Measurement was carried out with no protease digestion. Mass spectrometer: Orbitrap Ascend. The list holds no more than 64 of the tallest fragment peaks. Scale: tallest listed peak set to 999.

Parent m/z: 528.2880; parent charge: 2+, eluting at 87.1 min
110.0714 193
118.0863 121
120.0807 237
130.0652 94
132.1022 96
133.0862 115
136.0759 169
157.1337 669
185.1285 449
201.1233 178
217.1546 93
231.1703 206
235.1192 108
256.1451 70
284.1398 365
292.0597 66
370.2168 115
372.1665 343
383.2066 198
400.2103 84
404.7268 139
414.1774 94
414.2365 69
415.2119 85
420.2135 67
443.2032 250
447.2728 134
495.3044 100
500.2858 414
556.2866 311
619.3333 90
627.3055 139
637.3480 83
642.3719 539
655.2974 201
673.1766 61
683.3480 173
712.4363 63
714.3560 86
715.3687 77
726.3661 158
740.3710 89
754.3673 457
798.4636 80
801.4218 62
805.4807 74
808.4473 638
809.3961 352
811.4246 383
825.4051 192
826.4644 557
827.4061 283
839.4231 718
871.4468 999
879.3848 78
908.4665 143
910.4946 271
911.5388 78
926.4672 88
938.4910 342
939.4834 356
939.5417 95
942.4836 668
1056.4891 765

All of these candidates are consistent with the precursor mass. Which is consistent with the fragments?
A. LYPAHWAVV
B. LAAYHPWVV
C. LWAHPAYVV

LAAYHPWVV, choice B.

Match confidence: 0.99
Peak identities: 118.0863 = y1; 217.1546 = y2; 500.2858 = y4; 637.3480 = y5; 871.4468 = y7; 942.4836 = y8; 185.1285 = b2; 556.2866 = b5; 839.4231 = b7; 420.2135 = b7^2+; 938.4910 = b8; 157.1337 = a2; 811.4246 = a7; 910.4946 = a8; 372.1665 = internal AYH; 383.2066 = internal PWV; 443.2032 = internal AAYH; 110.0714 = immonium H; 136.0759 = immonium Y